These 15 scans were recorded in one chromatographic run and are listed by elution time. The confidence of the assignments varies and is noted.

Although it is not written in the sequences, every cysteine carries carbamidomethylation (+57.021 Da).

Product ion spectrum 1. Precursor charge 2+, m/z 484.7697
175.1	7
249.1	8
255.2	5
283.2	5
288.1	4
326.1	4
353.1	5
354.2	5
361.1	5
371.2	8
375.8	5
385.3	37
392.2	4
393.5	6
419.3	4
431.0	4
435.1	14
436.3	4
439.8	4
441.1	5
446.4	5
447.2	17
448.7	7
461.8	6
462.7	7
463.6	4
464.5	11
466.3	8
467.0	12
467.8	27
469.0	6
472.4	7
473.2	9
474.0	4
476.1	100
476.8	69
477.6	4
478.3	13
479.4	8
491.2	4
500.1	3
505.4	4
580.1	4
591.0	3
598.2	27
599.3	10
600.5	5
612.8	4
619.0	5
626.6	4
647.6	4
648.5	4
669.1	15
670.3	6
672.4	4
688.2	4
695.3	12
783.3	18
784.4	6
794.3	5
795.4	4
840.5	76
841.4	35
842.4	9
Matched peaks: 175.1 -> y1; 288.1 -> y2; 435.1 -> y3; 598.2 -> y4; 669.1 -> y5; 783.3 -> y6; 840.5 -> y7; 371.2 -> b4; 794.3 -> b7; 283.2 -> b3-NH3; 353.1 -> b4-H2O; 354.2 -> b4-NH3; 476.1 -> prec-H2O^2; 436.3 -> y3 isotope; 599.3 -> y4 isotope; 670.3 -> y5 isotope; 784.4 -> y6 isotope; 841.4 -> y7 isotope
Sequence: KGNAYFLR
Conf.: fairly confident
Next best: KGNAYFIR (doubtful)
The sequence fits with Ile and with Leu.
Molecular formula: C45H69N13O11; Theoretical neutral mass: 967.5240 Da; Precursor mass error: +0.9 ppm; Bonds covered: 7 of 7; Order taken from the database: none

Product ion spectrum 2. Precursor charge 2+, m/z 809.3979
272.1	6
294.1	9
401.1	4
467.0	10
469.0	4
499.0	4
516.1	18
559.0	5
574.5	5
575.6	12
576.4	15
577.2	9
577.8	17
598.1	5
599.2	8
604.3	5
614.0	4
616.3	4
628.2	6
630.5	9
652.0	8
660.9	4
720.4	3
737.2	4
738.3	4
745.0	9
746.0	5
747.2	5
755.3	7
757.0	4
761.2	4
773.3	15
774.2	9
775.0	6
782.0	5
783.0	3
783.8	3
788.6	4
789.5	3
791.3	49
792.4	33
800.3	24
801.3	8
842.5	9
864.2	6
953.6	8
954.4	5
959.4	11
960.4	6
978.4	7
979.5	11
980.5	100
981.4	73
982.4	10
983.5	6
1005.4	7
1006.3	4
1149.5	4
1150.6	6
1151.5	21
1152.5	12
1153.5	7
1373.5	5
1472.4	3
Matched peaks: 616.3 -> y6; 652.0 -> y12^2; 745.0 -> y14^2; 791.3 -> b7; 630.5 -> b12^2; 773.3 -> b7-H2O; 800.3 -> prec-H2O^2; 774.2 -> b7-H2O isotope
Sequence: EGEGFDRPNEGAIVK
Conf.: fairly confident
Next best: -
Molecular formula: C69H108N20O25; Theoretical neutral mass: 1616.7794 Da; Precursor mass error: +1.1 ppm; Bonds covered: 5 of 14; Order taken from the database: G2-E3, G4-R7, P8-N9, E10-A12, I13-K15

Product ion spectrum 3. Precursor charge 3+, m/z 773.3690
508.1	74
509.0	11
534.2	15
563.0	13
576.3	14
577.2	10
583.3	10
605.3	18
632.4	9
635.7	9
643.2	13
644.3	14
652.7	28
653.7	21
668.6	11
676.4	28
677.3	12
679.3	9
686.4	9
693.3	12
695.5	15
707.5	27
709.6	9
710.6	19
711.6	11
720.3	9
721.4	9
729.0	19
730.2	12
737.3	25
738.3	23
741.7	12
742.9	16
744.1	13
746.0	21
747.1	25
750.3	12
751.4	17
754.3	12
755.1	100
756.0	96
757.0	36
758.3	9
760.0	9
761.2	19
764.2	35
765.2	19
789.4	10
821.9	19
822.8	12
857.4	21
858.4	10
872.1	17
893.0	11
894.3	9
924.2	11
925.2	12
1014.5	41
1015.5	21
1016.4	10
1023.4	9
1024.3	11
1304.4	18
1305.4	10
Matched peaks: 534.2 -> y6; 605.3 -> y7; 676.4 -> y8; 789.4 -> y9; 1014.5 -> y11; 508.1 -> y11^2; 693.3 -> y14^2; 750.3 -> y16^2; 872.1 -> y19^2; 576.3 -> b5; 1304.4 -> b13; 652.7 -> b13^2; 821.9 -> b16^2; 857.4 -> b17^2; 893.0 -> b18^2; 677.3 -> y8 isotope; 1015.5 -> y11 isotope; 1305.4 -> b13 isotope
Sequence: M(ox)VSIEGGEGGDQQPQIAAAATSGK
Conf.: fairly confident
Next best: -
Molecular formula: C94H156N28O38S; Theoretical neutral mass: 2317.0856 Da; Precursor mass error: -0.2 ppm; Bonds covered: 8 of 23; Order taken from the database: M1-E5, G6-E8, D11-Q13, P14-Q15, A19-K24

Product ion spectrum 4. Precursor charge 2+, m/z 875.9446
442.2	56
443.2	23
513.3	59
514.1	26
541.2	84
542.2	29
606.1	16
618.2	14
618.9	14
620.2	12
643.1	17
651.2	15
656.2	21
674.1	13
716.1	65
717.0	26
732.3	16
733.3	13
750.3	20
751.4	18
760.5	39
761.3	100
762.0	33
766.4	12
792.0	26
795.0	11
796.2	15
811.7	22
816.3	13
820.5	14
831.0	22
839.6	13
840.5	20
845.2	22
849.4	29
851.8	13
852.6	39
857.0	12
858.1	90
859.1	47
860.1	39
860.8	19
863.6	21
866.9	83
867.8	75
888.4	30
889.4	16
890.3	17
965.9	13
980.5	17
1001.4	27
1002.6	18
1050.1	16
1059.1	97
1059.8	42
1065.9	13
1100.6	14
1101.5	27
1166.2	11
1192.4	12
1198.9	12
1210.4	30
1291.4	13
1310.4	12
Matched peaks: 442.2 -> y4; 541.2 -> y5; 656.2 -> y6; 888.4 -> y8; 1001.4 -> y9; 1100.6 -> y10; 761.3 -> y14^2; 514.1 -> b5; 651.2 -> b6; 750.3 -> b7; 1210.4 -> b11; 1192.4 -> b11-H2O; 1291.4 -> b12-H2O; 732.3 -> b7-H2O or b14^2; 866.9 -> prec-H2O^2; 443.2 -> y4 isotope; 542.2 -> y5 isotope; 889.4 -> y8 isotope; 1002.6 -> y9 isotope
Sequence: ETPEGHVITMDVPGLR
Conf.: confident
Next best: -
Molecular formula: C75H123N21O25S; Theoretical neutral mass: 1749.8720 Da; Precursor mass error: +1.5 ppm; Bonds covered: 8 of 15; Order taken from the database: E1-T2, P3-G5, T9-M10, P13-R16

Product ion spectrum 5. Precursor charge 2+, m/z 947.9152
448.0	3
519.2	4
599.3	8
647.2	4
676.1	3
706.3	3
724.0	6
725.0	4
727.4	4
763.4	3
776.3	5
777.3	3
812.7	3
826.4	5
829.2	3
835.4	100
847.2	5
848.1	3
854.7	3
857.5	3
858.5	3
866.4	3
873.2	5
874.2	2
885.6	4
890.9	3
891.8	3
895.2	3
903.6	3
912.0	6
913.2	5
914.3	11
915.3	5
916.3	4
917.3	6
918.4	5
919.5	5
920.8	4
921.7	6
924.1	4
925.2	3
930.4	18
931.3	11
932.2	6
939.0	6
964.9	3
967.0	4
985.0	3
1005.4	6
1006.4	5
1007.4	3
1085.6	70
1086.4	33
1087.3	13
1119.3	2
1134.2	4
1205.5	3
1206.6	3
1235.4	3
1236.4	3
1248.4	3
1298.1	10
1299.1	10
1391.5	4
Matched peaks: 448.0 -> y3; 519.2 -> y4; 647.2 -> y5; 776.3 -> y6; 847.2 -> y7; 1005.4 -> y9; 1235.4 -> y11; 1119.3 -> b11; 1248.4 -> b12; 873.2 -> b8-NH3; 777.3 -> y6 isotope; 848.1 -> y7 isotope; 874.2 -> b8-NH3 isotope; 1236.4 -> y11 isotope
Sequence: MGLNDETESAAEQAWSR
Conf.: fairly confident
Next best: -
Molecular formula: C77H119N23O31S; Theoretical neutral mass: 1893.8163 Da; Precursor mass error: -0.2 ppm; Bonds covered: 7 of 16; Order taken from the database: M1-E6, T7-E8, S9-A10, W15-R17

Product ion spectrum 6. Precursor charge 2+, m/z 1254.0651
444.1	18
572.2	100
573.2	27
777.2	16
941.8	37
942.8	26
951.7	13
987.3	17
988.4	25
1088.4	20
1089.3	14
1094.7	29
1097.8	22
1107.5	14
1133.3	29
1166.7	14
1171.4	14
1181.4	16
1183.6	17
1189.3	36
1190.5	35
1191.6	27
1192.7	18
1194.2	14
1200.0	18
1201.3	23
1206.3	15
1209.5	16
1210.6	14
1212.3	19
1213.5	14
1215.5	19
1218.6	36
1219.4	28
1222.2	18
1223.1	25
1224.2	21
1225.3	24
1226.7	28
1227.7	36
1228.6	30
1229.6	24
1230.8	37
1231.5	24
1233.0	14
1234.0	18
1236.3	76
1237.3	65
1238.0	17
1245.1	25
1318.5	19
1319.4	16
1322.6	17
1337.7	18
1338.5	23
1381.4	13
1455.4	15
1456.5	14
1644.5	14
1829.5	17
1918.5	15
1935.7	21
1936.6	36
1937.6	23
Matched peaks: 444.1 -> y4; 572.2 -> y6; 987.3 -> y10; 1088.4 -> y11; 1455.4 -> y14; 1935.7 -> b18; 1171.4 -> b11-H2O or y12-H2O; 1189.3 -> y12 or b11; 1318.5 -> b12 or y13; 1245.1 -> prec-H2O^2; 573.2 -> y6 isotope; 1089.3 -> y11 isotope; 1456.5 -> y14 isotope
Sequence: EIAAFFGQTSHETTGGWDGAPDGR
Conf.: fairly confident
Next best: -
Molecular formula: C109H155N31O38; Theoretical neutral mass: 2506.1149 Da; Precursor mass error: +0.3 ppm; Bonds covered: 5 of 23; Order taken from the database: E1-S10, H11-T13, G15-D18, G19-A20, P21-R24

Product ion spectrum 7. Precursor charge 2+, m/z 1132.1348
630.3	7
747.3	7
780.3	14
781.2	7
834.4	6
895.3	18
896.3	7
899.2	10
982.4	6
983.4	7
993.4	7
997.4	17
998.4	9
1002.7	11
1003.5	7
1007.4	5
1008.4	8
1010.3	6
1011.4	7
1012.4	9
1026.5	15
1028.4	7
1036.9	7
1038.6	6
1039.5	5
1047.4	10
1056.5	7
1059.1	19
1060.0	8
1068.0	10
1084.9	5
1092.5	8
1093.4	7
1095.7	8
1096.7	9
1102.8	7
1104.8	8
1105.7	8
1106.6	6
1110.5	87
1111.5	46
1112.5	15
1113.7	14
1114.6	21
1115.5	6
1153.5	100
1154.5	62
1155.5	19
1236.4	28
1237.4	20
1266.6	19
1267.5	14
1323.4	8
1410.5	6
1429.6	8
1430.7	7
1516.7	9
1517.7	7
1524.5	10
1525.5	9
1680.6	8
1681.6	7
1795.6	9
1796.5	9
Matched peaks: 630.3 -> y5; 1056.5 -> y9; 1153.5 -> y10; 1266.6 -> y11; 1429.6 -> y12; 1516.7 -> y13; 1068.0 -> y18^2; 747.3 -> b6; 834.4 -> b7; 997.4 -> b8; 1110.5 -> b9; 1002.7 -> b17^2; 1038.6 -> y9-H2O; 1092.5 -> b9-H2O; 1059.1 -> b18^2 or y18-H2O^2; 998.4 -> b8 isotope; 1111.5 -> b9 isotope; 1154.5 -> y10 isotope; 1267.5 -> y11 isotope; 1430.7 -> y12 isotope; 1517.7 -> y13 isotope
Sequence: KKFETLSYLPPLTDEQLLK
Conf.: confident
Next best: -
Molecular formula: C106H171N23O31; Theoretical neutral mass: 2262.2511 Da; Precursor mass error: +1.7 ppm; Bonds covered: 8 of 18; Order taken from the database: K2-L6, P11-D14, E15-L17, L18-K19

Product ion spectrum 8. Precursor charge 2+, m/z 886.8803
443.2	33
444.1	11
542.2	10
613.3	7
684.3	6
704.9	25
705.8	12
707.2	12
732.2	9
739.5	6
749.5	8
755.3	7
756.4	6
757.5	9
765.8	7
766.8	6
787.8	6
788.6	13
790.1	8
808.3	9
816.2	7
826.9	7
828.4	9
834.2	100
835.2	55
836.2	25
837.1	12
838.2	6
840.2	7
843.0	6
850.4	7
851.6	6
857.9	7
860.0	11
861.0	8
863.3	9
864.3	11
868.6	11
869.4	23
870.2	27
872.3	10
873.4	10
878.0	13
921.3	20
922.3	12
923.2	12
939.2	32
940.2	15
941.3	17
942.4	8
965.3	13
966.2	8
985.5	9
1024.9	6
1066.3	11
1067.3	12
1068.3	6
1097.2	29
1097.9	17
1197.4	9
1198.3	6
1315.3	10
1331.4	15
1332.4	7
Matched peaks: 834.2 -> y8; 965.3 -> y9; 1066.3 -> y10; 1197.4 -> y11; 707.2 -> b6; 808.3 -> b7; 939.2 -> b8; 816.2 -> y8-H2O; 921.3 -> b8-H2O; 878.0 -> prec-H2O^2; 835.2 -> y8 isotope; 922.3 -> b8-H2O isotope; 940.2 -> b8 isotope; 966.2 -> y9 isotope; 1198.3 -> y11 isotope
Sequence: LFEDAMTMPGGMGEMR
Conf.: fairly confident
Next best: -
Molecular formula: C73H117N19O24S4; Theoretical neutral mass: 1771.7402 Da; Precursor mass error: +3.3 ppm; Bonds covered: 4 of 15; Order taken from the database: L1-A5, P9-R16

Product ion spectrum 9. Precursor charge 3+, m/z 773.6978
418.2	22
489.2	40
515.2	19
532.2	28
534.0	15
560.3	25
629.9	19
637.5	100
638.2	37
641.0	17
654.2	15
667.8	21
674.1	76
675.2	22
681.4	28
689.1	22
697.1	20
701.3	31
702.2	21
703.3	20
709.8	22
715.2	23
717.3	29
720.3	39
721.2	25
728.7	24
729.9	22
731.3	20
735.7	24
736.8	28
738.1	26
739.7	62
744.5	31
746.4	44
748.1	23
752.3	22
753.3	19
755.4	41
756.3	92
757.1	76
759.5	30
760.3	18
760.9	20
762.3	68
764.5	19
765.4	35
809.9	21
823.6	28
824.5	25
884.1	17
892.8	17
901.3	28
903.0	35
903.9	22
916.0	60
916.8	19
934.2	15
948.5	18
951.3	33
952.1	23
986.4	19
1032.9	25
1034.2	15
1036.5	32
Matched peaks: 418.2 -> y3; 489.2 -> y4; 560.3 -> y5; 674.1 -> y6; 709.8 -> y14^2; 809.9 -> y16^2; 903.0 -> y17^2; 515.2 -> b5; 701.3 -> b6; 901.3 -> b8; 717.3 -> b14^2; 823.6 -> b16^2; 916.0 -> b18^2; 951.3 -> b19^2; 675.2 -> y6 isotope
Sequence: GDITQWSIDGSSDAIVNAANER
Conf.: fairly confident
Next best: -
Molecular formula: C96H151N29O38; Theoretical neutral mass: 2318.0775 Da; Precursor mass error: -2.5 ppm; Bonds covered: 8 of 21; Order taken from the database: G1-Q5, S7-I8, D9-A14, I15-V16, N20-R22

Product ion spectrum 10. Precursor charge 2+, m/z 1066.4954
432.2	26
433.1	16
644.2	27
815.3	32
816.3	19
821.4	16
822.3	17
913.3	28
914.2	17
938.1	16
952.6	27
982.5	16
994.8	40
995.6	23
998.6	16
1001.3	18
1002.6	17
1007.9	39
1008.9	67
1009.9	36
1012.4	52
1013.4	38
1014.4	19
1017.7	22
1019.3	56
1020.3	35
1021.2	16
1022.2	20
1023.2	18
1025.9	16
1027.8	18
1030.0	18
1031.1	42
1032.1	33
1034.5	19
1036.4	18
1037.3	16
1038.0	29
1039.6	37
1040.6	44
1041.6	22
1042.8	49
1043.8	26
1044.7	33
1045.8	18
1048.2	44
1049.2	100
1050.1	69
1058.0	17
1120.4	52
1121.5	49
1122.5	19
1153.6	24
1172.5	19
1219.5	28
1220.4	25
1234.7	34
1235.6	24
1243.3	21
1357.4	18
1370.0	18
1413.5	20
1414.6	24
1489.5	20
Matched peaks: 432.2 -> y3; 644.2 -> y5; 815.3 -> y7; 1019.3 -> y9; 1120.4 -> y10; 1219.5 -> y11; 1413.5 -> y13; 821.4 -> y15^2; 952.6 -> y17^2; 1008.9 -> y18^2; 913.3 -> b8; 1012.4 -> b9; 816.3 -> y7 isotope; 914.2 -> b8 isotope; 1013.4 -> b9 isotope; 1020.3 -> y9 isotope; 1220.4 -> y11 isotope
Sequence: DIFDVEGHVTGFGNPDWAR
Conf.: confident
Next best: -
Molecular formula: C96H134N26O30; Theoretical neutral mass: 2130.9759 Da; Precursor mass error: +0.2 ppm; Bonds covered: 10 of 18; Order taken from the database: F3-D4, V5-E6, G7-H8, G11-F12, G13-N14, P15-D16, W17-R19

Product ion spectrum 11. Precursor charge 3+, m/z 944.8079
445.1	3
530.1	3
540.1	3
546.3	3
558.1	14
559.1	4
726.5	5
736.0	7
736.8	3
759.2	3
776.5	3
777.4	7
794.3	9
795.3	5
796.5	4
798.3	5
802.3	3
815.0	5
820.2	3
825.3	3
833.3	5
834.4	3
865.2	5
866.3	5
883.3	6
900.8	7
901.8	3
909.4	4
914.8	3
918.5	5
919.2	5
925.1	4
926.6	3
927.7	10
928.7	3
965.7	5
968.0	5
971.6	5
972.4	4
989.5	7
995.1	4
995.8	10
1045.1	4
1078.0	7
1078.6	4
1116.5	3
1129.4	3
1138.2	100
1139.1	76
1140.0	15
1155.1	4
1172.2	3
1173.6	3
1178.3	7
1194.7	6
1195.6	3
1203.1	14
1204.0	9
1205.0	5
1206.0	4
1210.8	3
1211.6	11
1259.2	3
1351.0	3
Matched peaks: 726.5 -> y13^2; 918.5 -> y17^2; 1138.2 -> y22^2; 1194.7 -> y23^2; 1259.2 -> y24^2; 445.1 -> b4; 558.1 -> b5; 559.1 -> b5 isotope
Sequence: GEEEIPDGAVAVLTPDMPDVLSHVSVR
Conf.: fairly confident
Next best: -
Molecular formula: C122H198N32O43S; Theoretical neutral mass: 2831.4011 Da; Precursor mass error: +0.3 ppm; Bonds covered: 5 of 26; Order taken from the database: G1-E3, P6-V10, A11-T14, P15-R27

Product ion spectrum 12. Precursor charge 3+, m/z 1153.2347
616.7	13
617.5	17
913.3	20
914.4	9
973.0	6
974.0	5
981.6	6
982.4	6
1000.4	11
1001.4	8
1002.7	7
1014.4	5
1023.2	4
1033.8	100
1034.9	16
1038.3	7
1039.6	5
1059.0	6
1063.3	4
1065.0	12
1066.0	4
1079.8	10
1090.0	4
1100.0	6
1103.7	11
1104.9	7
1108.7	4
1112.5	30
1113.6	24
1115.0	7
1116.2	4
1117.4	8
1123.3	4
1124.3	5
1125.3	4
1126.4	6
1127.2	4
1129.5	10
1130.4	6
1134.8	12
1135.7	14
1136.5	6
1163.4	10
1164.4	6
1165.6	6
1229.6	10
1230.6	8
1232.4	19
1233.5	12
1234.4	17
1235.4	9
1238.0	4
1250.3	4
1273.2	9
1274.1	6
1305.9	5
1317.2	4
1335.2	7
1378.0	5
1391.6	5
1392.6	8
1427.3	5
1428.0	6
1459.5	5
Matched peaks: 1000.4 -> y11; 1163.4 -> y12; 1234.4 -> y13; 1112.5 -> b19^2; 1229.6 -> b21^2; 1273.2 -> b22^2; 913.3 -> y10 or b8-H2O; 1001.4 -> y11 isotope; 1164.4 -> y12 isotope; 1235.4 -> y13 isotope
Sequence: FEVDLVEVCHPNNCNIGLLAYSPLGGGNLTGK
Conf.: tentative
Next best: -

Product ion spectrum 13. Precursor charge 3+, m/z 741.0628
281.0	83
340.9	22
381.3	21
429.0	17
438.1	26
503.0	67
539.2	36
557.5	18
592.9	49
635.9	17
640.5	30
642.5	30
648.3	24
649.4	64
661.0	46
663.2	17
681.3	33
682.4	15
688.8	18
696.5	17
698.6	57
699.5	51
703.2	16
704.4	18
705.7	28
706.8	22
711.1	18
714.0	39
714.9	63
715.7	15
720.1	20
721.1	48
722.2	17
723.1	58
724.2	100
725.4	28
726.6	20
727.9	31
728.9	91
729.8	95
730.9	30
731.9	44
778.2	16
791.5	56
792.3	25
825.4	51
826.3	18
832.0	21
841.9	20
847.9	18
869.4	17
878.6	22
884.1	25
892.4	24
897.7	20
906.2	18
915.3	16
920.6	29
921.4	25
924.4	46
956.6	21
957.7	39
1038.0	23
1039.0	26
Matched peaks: 381.3 -> y3; 438.1 -> y4; 539.2 -> y5; 640.5 -> y6; 825.4 -> y8; 924.4 -> y9; 557.5 -> b9^2; 592.9 -> b10^2; 649.4 -> b11^2; 791.5 -> b14^2; 841.9 -> b15^2; 892.4 -> b16^2; 1038.0 -> b19^2; 956.6 -> b18^2 or a8; 826.3 -> y8 isotope
Sequence: IRTEEELIEAIVNATTGAYK
Conf.: confident
Next best: -
Molecular formula: C97H161N25O34; Theoretical neutral mass: 2220.1638 Da; Precursor mass error: +1.3 ppm; Bonds covered: 9 of 19; Order taken from the database: I1-E9, N13-A14, A18-Y19

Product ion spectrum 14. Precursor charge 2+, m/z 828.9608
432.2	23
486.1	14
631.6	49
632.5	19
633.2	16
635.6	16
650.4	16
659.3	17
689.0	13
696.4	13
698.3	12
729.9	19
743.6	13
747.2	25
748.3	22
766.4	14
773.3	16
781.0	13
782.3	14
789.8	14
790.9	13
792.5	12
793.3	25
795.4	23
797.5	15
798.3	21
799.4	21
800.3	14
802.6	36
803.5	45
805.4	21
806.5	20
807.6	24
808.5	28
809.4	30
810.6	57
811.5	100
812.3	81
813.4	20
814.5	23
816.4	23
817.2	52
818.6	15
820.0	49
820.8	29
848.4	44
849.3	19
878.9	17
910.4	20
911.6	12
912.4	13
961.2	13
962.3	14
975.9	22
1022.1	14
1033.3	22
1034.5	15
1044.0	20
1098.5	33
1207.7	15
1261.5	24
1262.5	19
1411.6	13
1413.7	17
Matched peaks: 432.2 -> y4; 747.2 -> y7; 848.4 -> y8; 696.4 -> b7; 809.4 -> b8; 910.4 -> b9; 1411.6 -> b14; 1207.7 -> b12-H2O; 820.0 -> prec-H2O^2; 849.3 -> y8 isotope; 911.6 -> b9 isotope
Sequence: GLIAIDLLTDTVDAAR
Conf.: confident
Next best: -
Molecular formula: C72H125N19O25; Theoretical neutral mass: 1655.9094 Da; Precursor mass error: -1.4 ppm; Bonds covered: 5 of 15; Order taken from the database: G1-L7, D10-V12, D13-A14, A15-R16

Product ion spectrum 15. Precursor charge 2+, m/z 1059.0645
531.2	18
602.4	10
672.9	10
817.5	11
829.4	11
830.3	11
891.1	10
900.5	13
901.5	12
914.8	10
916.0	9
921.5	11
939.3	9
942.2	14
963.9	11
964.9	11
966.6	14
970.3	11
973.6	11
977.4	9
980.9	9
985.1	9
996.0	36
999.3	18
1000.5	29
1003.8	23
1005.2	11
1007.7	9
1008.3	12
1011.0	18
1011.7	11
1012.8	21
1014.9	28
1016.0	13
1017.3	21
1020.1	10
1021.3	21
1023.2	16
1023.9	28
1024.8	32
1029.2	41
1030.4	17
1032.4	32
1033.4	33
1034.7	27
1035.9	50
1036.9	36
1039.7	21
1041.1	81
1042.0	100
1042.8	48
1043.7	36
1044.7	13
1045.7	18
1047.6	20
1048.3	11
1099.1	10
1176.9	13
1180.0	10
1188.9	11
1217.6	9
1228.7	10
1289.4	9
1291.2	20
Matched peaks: 531.2 -> y5; 602.4 -> y6; 829.4 -> y8; 900.5 -> y9; 1047.6 -> y10; 817.5 -> y16^2; 1217.6 -> b11; 939.3 -> b9-H2O
Sequence: EQLLEASGELFANIASGVLR
Conf.: fairly confident
Next best: -
Molecular formula: C93H153N25O31; Theoretical neutral mass: 2116.1164 Da; Precursor mass error: -0.9 ppm; Bonds covered: 6 of 19; Order taken from the database: E1-L4, E5-L10, N13-I14, S16-R20

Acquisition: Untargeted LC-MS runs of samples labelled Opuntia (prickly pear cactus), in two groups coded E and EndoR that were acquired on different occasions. Proteins were proteolysed with trypsin. Frag. method: CID. Fragment tolerance: 0.5 m/z.